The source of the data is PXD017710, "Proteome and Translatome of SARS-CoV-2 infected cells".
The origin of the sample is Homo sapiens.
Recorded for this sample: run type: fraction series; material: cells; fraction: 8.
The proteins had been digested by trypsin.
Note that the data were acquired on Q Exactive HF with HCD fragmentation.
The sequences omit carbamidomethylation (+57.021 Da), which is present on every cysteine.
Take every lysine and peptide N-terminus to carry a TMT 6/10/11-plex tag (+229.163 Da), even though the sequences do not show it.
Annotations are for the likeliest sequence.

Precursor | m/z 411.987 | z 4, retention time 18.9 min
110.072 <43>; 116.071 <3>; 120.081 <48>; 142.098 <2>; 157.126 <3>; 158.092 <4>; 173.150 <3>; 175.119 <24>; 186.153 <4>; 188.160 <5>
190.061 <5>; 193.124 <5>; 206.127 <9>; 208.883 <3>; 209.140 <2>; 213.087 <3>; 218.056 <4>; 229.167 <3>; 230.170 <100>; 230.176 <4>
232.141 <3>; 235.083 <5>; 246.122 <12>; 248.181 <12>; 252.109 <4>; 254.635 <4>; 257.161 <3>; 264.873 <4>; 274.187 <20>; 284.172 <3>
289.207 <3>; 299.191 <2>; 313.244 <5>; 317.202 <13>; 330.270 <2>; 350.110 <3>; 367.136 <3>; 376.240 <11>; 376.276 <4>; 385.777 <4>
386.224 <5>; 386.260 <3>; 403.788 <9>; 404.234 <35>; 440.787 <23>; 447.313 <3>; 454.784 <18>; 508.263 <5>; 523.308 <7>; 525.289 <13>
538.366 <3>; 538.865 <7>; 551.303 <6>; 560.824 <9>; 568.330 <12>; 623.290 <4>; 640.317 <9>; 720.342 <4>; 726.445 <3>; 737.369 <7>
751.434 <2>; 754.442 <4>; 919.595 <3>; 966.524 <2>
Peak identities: 175.119 y1 | 274.187 y2 | 206.127 y3 2+ | 525.289 y4 | 640.317 y5 | 737.369 y6 | 317.202 b1 | 404.234 b2 | 551.303 b3 | 454.784 b4 2+ | 560.824 b6 2+ | 158.092 y1-NH3 | 257.161 y2-NH3 | 508.263 y4-NH3 | 254.635 y4-NH3 2+ | 623.290 y5-NH3 | 720.342 y6-NH3 | 386.224 b2-H2O | 289.207 a1 | 376.240 a2 | 523.308 a3 | 213.087 int PD | 252.109 int NH | 367.136 int DNH | 110.072 H immonium | 120.081 F immonium | 230.170 whole tag
Best hit: SSFKPDNHVR
Match probability: 0.99
Modified residues: only the fixed ones; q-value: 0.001; Protein match: Protein PRRC2C (PRRC2C, Q9Y520); Residues: 1303-1312; Precursor neutral mass: 1643.919 Da